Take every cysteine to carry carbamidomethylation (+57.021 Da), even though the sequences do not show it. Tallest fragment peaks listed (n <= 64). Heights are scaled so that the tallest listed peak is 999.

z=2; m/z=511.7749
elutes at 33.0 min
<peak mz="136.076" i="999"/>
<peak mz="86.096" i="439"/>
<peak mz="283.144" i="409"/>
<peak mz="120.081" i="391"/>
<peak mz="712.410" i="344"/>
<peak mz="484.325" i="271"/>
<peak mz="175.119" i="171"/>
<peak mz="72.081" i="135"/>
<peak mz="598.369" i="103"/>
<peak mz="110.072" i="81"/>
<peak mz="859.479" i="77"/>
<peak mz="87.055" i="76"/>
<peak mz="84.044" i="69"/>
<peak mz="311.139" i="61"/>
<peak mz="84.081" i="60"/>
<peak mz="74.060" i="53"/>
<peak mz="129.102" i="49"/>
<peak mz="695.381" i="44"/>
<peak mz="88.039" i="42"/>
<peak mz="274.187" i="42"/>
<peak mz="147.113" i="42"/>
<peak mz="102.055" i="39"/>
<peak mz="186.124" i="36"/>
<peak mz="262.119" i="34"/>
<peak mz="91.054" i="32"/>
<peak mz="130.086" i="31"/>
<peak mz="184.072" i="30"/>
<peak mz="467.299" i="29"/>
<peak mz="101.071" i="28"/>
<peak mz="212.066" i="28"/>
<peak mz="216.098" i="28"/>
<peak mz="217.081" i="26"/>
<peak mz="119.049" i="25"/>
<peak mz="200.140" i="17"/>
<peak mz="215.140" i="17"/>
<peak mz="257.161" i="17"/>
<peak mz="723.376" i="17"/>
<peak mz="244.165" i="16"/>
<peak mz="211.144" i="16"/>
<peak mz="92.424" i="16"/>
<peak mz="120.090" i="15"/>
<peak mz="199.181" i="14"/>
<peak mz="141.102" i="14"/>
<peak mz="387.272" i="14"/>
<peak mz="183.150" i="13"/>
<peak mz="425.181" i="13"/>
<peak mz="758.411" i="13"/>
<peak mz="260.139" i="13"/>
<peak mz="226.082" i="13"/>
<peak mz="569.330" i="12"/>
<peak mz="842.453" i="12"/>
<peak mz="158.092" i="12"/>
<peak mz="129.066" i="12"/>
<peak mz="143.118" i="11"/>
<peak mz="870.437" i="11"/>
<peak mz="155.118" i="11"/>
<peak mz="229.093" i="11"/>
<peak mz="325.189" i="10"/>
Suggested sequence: YFNNPLVR (99%)
Calculated monoisotopic mass: 1021.5345 Da | Mass error: +0.7 ppm | Share of listed intensity explained: 80% | Bonds covered: 7 of 7 | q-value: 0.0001 | Measured neutral mass: 1021.535 Da
Ion assignments: imm V at 72.081 | imm L/I at 86.096 | imm N at 87.055 | imm F at 120.081 | imm Y at 136.076 | y1-NH3 at 158.092 | y1 at 175.119 | PL-CO internal at 183.150 | PL internal at 211.144 | NN internal at 229.093 | y2-NH3 at 257.161 | FN internal at 262.119 | y2 at 274.187 | a2 at 283.144 | b2 at 311.139 | NPL internal at 325.189 | y3 at 387.272 | b3 at 425.181 | y4-NH3 at 467.299 | y4 at 484.325 | y5 at 598.369 | y6-NH3 at 695.381 | y6 at 712.410 | y7-NH3 at 842.453 | y7 at 859.479

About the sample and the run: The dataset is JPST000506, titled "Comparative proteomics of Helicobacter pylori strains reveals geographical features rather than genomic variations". Bacterial cell lysates digested with trypsin, with phosphopeptide analysis; LC-MS/MS on Q Exactive and TripleTOF 5600 instruments. Sample conditions: organism: Helicobacter pylori. Protease used: trypsin.